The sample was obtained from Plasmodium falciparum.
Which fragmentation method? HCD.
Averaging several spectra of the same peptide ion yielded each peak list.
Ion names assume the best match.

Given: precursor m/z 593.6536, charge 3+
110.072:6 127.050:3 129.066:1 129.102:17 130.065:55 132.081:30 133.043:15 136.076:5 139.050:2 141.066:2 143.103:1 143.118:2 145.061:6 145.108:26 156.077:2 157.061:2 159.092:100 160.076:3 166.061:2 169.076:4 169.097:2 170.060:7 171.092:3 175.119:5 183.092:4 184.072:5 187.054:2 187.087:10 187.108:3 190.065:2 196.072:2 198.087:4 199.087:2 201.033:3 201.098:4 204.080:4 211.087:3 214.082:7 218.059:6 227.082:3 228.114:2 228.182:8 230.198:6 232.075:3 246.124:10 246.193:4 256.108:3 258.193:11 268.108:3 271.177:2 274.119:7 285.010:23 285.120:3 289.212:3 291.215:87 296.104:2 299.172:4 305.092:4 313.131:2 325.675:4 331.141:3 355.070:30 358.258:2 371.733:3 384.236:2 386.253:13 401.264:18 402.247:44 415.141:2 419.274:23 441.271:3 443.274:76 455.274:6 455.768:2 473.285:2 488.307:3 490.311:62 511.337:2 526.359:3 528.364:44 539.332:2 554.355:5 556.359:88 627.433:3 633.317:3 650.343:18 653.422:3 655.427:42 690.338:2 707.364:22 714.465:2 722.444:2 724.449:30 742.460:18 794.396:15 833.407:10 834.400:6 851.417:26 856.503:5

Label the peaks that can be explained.
W immonium = 159.092 | b4 = 556.359 | y1 = 291.215 | b3 = 443.274 | y3 = 490.311 | y2-NH3 = 402.247 | a4 = 528.364 | b5 = 655.427 | b6-H2O = 724.449 | intact tag = 145.108 | y7 = 851.417 | y2 = 419.274 | y5 = 707.364 | y2-H2O = 401.264 | y4 = 650.343 | b6 = 742.460 | C(cam) immonium = 133.043 | y6 = 794.396 | b2 = 386.253 | b1 = 258.193 | y7-H2O = 833.407 | int. SW-CO = 246.124 | int. SW = 274.119 | int. GS = 145.061 | a1 = 230.198 | y7-H2O isotope = 834.400 | int. GC[Carbamidomethyl] = 218.059 | int. C[Carbamidomethyl]A-CO = 204.080 | int. SGC[Carbamidomethyl] = 305.092 | y4++ = 325.675 | int. QGI = 299.172 | a5 = 627.433 | int. C[Carbamidomethyl]A = 232.075 | y4-NH3 = 633.317 | int. SWG = 331.141 | int. GS-H2O = 127.050 | int. VS = 187.108 | int. SW-H2O = 256.108 | y3-NH3 = 473.285 | int. GC[Carbamidomethyl]-CO = 190.065 | a6 = 714.465 | int. SWG-H2O = 313.131 | int. VS-H2O = 169.097 | b4-NH3 = 539.332 | y5-NH3 = 690.338 | a2 = 358.258

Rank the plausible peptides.
1. [iTRAQ4plex]-LQGIVSWGSGC[Carbamidomethyl]AQK[iTRAQ4plex] [0.99]